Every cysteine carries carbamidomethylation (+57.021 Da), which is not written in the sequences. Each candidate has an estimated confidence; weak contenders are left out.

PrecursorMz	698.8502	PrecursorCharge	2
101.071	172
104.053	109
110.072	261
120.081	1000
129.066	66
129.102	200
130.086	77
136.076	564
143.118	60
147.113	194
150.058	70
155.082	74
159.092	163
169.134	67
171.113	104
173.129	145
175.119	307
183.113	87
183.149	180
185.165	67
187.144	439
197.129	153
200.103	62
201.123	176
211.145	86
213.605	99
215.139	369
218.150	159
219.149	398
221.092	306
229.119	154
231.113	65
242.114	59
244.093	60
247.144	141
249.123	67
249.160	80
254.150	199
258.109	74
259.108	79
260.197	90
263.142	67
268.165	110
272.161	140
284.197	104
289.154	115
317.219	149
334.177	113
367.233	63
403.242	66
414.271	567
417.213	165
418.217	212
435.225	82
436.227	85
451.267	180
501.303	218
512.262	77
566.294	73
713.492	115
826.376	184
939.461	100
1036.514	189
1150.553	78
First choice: FVNPIEMDYIR
Match confidence: 95%
Other candidates: n/a
Formula: C64H97N15O18S | Error: +0.1 ppm | Bond coverage: 7 of 10 | Precursor neutral mass: 1395.686 Da | Peptide ends: one end was not made by the enzyme
Peak annotations:
101.071	172 = unknown
104.053	109 = imm(M)
110.072	261 = unknown
120.081	1000 = imm(F)
129.066	66 = unknown
129.102	200 = unknown
130.086	77 = unknown
136.076	564 = imm(Y)
143.118	60 = unknown
147.113	194 = unknown
150.058	70 = unknown
155.082	74 = unknown
159.092	163 = unknown
169.134	67 = unknown
171.113	104 = unknown
173.129	145 = unknown
175.119	307 = y1
183.113	87 = unknown
183.149	180 = unknown
185.165	67 = unknown
187.144	439 = unknown
197.129	153 = unknown
200.103	62 = unknown
201.123	176 = unknown
211.145	86 = unknown
213.605	99 = unknown
215.139	369 = unknown
218.150	159 = unknown
219.149	398 = a2
221.092	306 = unknown
229.119	154 = unknown
231.113	65 = unknown
242.114	59 = unknown
244.093	60 = unknown
247.144	141 = b2
249.123	67 = unknown
249.160	80 = unknown
254.150	199 = unknown
258.109	74 = unknown
259.108	79 = unknown
260.197	90 = unknown
263.142	67 = unknown
268.165	110 = unknown
272.161	140 = unknown
284.197	104 = unknown
289.154	115 = unknown
317.219	149 = unknown
334.177	113 = unknown
367.233	63 = unknown
403.242	66 = unknown
414.271	567 = unknown
417.213	165 = unknown
418.217	212 = unknown
435.225	82 = unknown
436.227	85 = unknown
451.267	180 = y3
501.303	218 = unknown
512.262	77 = unknown
566.294	73 = y4
713.492	115 = unknown
826.376	184 = y6
939.461	100 = y7
1036.514	189 = y8
1150.553	78 = y9

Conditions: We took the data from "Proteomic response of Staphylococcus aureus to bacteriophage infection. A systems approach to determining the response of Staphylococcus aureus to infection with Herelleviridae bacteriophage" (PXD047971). The sample was prepared from Staphylococcus aureus. Conditions of this sample: strain: SA191REV (sequence type 239); material: cells; medium: LB. The proteins underwent trypsin digestion. For these measurements the instrument was Q Exactive HF.